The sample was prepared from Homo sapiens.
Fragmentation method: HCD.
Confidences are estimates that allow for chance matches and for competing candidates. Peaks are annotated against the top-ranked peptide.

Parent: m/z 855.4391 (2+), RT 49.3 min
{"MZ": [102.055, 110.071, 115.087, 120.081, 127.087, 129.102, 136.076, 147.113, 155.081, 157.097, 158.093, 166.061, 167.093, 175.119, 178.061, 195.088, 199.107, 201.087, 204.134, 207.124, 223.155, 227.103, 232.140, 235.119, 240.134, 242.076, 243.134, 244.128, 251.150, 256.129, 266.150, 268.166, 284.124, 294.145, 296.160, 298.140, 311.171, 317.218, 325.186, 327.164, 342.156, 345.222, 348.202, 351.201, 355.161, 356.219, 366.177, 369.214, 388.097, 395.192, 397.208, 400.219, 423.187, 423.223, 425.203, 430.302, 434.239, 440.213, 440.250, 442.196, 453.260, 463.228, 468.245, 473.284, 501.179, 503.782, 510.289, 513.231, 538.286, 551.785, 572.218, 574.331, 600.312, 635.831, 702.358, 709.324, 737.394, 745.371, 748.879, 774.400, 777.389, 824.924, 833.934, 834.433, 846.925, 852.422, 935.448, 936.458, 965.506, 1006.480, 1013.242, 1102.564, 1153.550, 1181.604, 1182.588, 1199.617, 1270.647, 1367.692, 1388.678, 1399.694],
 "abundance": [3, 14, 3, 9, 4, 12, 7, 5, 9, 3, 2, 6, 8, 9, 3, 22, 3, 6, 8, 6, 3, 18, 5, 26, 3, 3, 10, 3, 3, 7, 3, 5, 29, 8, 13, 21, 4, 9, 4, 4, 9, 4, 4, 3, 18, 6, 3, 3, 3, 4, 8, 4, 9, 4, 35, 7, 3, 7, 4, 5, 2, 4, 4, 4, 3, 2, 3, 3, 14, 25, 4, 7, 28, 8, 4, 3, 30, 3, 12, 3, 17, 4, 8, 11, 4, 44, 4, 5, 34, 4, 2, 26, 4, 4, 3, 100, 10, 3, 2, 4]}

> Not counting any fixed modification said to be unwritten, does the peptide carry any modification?
Yes. Modification entry: carbamylation on the N-terminus.

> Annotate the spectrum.
175.119 y1 +R; 232.140 y2 +G; 345.222 y3 +L; 473.284 y4 +Q; 574.331 y5 +T; 737.394 y6 +Y; 852.422 y7 +D; 965.506 y8 +I; 1102.564 y9 +H; 551.785 y9++; 1199.617 y10 +P; 600.312 y10++; 1270.647 y11 +A; 635.831 y11++; 1399.694 y12 +E; 748.879 y13++ +P; 777.389 y14++ +G; 157.097 b1 +[Carbamyl]-L; 311.171 b3 +GP; 440.213 b4 +E; 158.093 y1-NH3; 1181.604 y10-H2O; 1182.588 y10-NH3; 129.102 a1; 846.925 parent-NH3++; 127.087 int(GP-CO); 155.081 int(GP); 199.107 int(PE-CO); 201.087 int(EA); 207.124 int(PH-CO); 223.155 int(HI-CO); 227.103 int(PE); 235.119 int(PH); 251.150 int(HI); 284.124 int(GPE); 298.140 int(PEA); 348.202 int(PHI); 355.161 int(GPEA); 366.177 int(HID); 395.192 int(PEAP); 400.219 int(TQLG); 463.228 int(PHID); 102.055 imm(E); 110.071 imm(H); 136.076 imm(Y)

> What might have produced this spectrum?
{"[Carbamyl]-LGPEAPHIDYTQLGR": "99%"}

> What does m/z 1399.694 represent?
The peak at m/z 1399.694 is y12: the last 12 residues (EAPHIDYTQLGR), charge 1+.

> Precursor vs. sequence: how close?
A theoretical m/z of 855.4339 puts the error at +6.1 ppm.